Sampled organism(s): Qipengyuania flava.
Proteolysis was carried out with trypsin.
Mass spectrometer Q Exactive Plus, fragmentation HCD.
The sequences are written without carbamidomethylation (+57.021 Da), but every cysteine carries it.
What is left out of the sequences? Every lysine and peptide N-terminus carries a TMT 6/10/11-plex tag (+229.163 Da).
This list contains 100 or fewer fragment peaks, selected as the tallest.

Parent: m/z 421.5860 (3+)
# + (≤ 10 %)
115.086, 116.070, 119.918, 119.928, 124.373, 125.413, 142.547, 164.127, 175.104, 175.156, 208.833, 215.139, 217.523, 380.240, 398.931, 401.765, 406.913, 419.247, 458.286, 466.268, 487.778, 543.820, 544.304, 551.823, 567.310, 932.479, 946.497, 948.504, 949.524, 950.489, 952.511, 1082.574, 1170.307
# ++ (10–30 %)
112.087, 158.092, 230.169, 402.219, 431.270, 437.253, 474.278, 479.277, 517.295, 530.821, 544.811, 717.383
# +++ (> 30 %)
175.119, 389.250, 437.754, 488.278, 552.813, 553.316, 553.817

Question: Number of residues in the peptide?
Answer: Number of residues: 7.

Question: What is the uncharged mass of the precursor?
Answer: 1261.736 Da = 3 × (m/z − 1.00728).

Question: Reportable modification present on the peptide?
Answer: None to report.

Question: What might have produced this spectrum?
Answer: {"GDKDTLR": "98%"}

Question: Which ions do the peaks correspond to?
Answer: imm. R-17 (112.087), y1-17 (158.092), y1 (175.119), internal-TL (215.139), tag ion (230.169), b3^2+ (380.240), y3 (389.250), b2 (402.219), y5^2+ (431.270), b4^2+ (437.754), b5-18^2+ (479.277), b5^2+ (488.278)

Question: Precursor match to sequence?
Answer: Error -2.7 ppm vs. calculated m/z 421.5871.

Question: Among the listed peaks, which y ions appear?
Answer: y1, y3 and y5.

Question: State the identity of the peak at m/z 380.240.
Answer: The peak at m/z 380.240 comes from b3^2+, that is, the first 3 residues (GDK), charge 2+.

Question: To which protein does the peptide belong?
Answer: Tim44 domain-containing protein (D0Y83_05175, A0A5P6N9Q1), residues 109 to 115.